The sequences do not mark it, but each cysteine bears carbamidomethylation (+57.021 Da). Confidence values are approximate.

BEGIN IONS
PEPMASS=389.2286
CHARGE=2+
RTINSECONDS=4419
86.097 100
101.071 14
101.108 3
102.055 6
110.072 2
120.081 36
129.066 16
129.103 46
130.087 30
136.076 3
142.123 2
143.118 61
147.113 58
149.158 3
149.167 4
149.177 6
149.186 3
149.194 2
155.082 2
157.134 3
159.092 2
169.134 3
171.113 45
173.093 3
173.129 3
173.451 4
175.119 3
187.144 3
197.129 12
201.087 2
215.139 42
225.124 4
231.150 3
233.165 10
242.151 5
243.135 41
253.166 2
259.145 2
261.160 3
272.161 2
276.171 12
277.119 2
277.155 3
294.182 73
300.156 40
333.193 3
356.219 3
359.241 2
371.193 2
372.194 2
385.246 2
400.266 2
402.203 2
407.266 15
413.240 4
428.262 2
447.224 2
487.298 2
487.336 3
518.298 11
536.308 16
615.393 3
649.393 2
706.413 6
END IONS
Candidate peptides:
- AGIEIFK: near certain, 99%
PTMs: none
Calculated monoisotopic mass: 776.4432 Da
Mass error: -0.8 ppm
Bond coverage: 6 of 6
Protein match: O-antigen polymerase (waaL, D5RBG7)
Residues: 262-268
Precursor neutral mass: 776.443 Da
Marked peaks:
m/z 147.113: y1
m/z 294.182: y2
m/z 407.266: y3
m/z 536.308: y4
m/z 649.393: y5
m/z 706.413: y6
m/z 129.066: b2
m/z 242.151: b3
m/z 371.193: b4
m/z 129.103: y1-H2O
m/z 130.087: y1-NH3
m/z 276.171: y2-H2O
m/z 277.155: y2-NH3
m/z 518.298: y4-H2O
m/z 101.071: a2
m/z 143.118: int(GI-CO)
m/z 171.113: int(GI)
m/z 215.139: int(IE-CO)
m/z 225.124: int(IE-H2O)
m/z 233.165: int(IF-CO)
m/z 243.135: int(IE)
m/z 261.160: int(IF)
m/z 300.156: int(GIE)
m/z 356.219: int(IEI)
m/z 413.240: int(GIEI)
m/z 86.097: immonium L/I
m/z 101.108: immonium K
m/z 102.055: immonium E
m/z 120.081: immonium F

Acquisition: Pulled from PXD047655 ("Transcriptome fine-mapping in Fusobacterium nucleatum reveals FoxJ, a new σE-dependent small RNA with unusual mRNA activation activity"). The biological material was derived from Fusobacterium nucleatum subsp. nucleatum ATCC 23726. Experimental condition: strain: ATCC 23726; material: cells; genome: NZ_CP028109.1. Proteins were digested with trypsin. Instrument: Orbitrap Fusion; fragmentation: HCD.